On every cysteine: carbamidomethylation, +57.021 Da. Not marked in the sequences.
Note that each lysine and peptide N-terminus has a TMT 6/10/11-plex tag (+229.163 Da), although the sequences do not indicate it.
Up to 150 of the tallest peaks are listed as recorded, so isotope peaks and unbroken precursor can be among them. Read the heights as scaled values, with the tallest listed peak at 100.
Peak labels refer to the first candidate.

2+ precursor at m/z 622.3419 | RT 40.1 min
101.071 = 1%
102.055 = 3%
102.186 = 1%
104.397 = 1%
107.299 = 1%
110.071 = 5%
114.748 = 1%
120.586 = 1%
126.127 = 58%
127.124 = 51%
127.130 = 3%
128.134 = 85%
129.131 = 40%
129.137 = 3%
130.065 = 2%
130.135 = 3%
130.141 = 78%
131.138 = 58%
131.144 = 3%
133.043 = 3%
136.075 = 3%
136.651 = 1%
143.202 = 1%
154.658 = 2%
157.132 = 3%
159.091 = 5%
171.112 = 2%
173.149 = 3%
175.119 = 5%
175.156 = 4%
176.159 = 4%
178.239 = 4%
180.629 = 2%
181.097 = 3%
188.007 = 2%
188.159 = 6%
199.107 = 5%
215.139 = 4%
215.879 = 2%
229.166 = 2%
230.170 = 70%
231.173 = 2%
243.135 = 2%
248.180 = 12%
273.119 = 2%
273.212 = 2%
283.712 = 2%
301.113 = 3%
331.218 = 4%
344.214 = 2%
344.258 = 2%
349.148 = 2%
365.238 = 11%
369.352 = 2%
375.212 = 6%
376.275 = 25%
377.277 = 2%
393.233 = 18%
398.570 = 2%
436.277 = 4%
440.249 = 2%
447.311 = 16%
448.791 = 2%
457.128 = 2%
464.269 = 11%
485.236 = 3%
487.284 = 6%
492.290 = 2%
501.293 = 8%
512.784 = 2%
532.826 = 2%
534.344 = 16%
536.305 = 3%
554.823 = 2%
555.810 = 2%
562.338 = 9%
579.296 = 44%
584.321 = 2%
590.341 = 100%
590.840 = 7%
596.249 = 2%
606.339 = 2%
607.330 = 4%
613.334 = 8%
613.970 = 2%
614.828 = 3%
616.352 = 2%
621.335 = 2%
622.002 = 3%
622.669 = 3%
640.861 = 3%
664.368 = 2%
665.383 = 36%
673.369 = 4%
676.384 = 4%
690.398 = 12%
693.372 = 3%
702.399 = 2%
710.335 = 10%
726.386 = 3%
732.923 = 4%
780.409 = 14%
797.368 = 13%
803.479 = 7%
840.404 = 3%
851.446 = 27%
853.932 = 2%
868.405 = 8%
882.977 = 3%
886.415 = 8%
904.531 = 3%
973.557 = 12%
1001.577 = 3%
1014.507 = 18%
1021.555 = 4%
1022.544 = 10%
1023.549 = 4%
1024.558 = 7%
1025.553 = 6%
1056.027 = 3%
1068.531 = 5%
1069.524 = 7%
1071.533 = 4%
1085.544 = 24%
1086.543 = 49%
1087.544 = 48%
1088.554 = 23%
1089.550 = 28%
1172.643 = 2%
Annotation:
126.127  reporter ion
127.124  reporter ion
127.130  reporter ion
128.134  reporter ion
129.131  reporter ion
129.137  reporter ion
130.135  reporter ion
130.141  reporter ion
131.138  reporter ion
131.144  reporter ion
136.075  Y immonium
230.170  intact tag
231.173  intact tag isotope
365.238  a1
376.275  y1
377.277  y1 isotope
393.233  b1
436.277  a2
447.311  y2
464.269  b2
534.344  y3
579.296  b3
613.334  precursor-H2O^2+
665.383  y4
710.335  b4
780.409  y5
797.368  b5
840.404  a6
851.446  y6
868.405  b6
Possible identities:
* YADMSAK	99%
Mods: only the fixed ones | Calculated mass: 1242.6684 Da | Organism: Felis catus | Neutral mass: 1242.669 Da | Order not shown by the fragments: none

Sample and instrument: The biological source of the sample is Felis catus. enzyme=trypsin. Measurements were performed with Orbitrap Fusion Lumos as the instrument.